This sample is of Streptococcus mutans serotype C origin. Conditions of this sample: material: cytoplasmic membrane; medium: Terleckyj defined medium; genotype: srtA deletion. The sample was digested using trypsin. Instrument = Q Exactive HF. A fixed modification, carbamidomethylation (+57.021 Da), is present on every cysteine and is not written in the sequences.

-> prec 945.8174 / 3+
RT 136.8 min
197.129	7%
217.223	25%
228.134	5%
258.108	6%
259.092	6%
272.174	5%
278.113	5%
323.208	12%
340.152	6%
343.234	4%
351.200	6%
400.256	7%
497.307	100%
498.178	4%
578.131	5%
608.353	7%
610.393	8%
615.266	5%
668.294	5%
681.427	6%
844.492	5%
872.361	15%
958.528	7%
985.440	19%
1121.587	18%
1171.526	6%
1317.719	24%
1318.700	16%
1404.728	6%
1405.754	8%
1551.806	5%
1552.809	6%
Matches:
1. EEVQEADAIWIFSPVYNYAIPGPVK | very high
Monoisotopic mass: 2834.4167 Da | Mass error: +4.8 ppm | Explained intensity: 78% | Backbone bonds with an ion: 16 of 24 | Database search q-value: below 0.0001 | Organism: Streptococcus mutans | Observed mass: 2834.430 Da | Stretches of unproven order: V3-E5, A6-A8, P14-V15, P23-K25
Ion assignments: PV internal = 197.129, VQ internal = 228.134, QE internal = 258.108, b2 = 259.092, YN internal = 278.113, b3-H2O = 340.152, y3 = 343.234, PGPV internal = 351.200, y4 = 400.256, y5 = 497.307, y6 = 610.393, b5 = 615.266, b6-H2O = 668.294, y7 = 681.427, y8 = 844.492, b8 = 872.361, y9 = 958.528, b9 = 985.440, y10 = 1121.587, b10 = 1171.526, y12 = 1317.719, y13 = 1404.728, y14 = 1551.806, y14+i = 1552.809